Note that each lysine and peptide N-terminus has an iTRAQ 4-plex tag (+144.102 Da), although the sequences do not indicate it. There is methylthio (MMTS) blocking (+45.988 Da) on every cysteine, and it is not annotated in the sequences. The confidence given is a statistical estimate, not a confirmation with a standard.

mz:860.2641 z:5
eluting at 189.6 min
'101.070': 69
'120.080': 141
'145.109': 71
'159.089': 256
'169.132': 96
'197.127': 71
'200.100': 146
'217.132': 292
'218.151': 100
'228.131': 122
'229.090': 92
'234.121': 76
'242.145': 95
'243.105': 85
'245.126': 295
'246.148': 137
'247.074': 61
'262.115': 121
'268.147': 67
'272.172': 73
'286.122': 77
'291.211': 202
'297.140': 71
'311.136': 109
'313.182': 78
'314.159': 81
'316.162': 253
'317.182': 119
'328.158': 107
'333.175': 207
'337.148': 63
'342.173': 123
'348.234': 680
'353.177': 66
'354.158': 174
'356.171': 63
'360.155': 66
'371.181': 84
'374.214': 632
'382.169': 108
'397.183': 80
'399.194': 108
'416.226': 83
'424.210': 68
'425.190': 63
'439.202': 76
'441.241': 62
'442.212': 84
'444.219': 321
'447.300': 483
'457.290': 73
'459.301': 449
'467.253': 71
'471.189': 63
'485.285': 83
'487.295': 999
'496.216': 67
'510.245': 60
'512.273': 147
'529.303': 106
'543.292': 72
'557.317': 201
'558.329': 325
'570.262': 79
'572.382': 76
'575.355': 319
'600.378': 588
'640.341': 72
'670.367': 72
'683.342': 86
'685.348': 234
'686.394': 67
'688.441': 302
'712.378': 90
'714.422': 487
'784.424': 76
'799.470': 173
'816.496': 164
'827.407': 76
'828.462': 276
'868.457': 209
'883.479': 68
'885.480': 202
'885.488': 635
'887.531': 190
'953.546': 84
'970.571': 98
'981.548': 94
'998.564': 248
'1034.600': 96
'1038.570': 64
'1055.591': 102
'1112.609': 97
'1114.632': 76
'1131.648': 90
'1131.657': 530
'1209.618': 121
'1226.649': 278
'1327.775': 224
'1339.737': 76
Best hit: TAGLLNNGLGGNIGGGAQAQLMDAWINFAPVPFAQLQVGK (0.99)
Formula: C188[13C]6H306N52[15N]2O54S | Intensity explained: 75% | Bonds covered: 21 of 39 | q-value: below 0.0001 | Residues the ladder does not order: T1-G3, G14-A29, P30-V31
Interpreted peaks: 101.07 imm Q, 120.08 imm F, 145.11 whole tag, 159.09 imm W, 169.13 int(PV-CO), 197.13 int(PV), 200.10 int(AQ), 217.13 int(PF-CO), 228.13 int(LN), 229.09 int(NN), 234.12 int(NF-CO), 242.15 int(QL), 243.11 int(GGGA), 245.13 int(PF), 247.07 int(MD), 262.12 int(NF), 291.21 y1, 313.18 int(AQL), 316.16 int(FAP), 328.16 int(QAQ), 342.17 int(LNN), 348.23 y2, 360.16 int(LMD), 374.21 b3, 399.19 int(LNNG), 441.24 int(QAQL), 444.22 int(PFAQ), 447.30 y3, 459.30 a4, 487.30 b4, 558.33 y4-NH3, 572.38 a5, 575.36 y4, 600.38 b5, 640.34 int(PVPFAQ), 688.44 y5, 714.42 b6, 799.47 y6-NH3, 816.50 y6, 828.46 b7, 868.46 b8-NH3, 885.49 b8, 887.53 y7, 970.57 a9, 981.55 b9-NH3, 998.56 b9, 1034.60 y8, 1038.57 b10-NH3, 1055.59 b10, 1112.61 b11, 1114.63 y9-NH3, 1131.66 y9, 1209.62 b12-NH3, 1226.65 b12, 1327.78 y11, 1339.74 b13

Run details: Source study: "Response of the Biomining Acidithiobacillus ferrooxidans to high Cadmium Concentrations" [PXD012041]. In terms of species, the sample is from Acidithiobacillus ferrooxidans ATCC 53993. Sample details: strain: ATCC 53993; material: cells; itraq mix: control (114), adapted to 100 mM CdSO4 (115), 60 min shock in 75 mM CdSO4 (116). Protease: trypsin. Which instrument? TripleTOF 5600.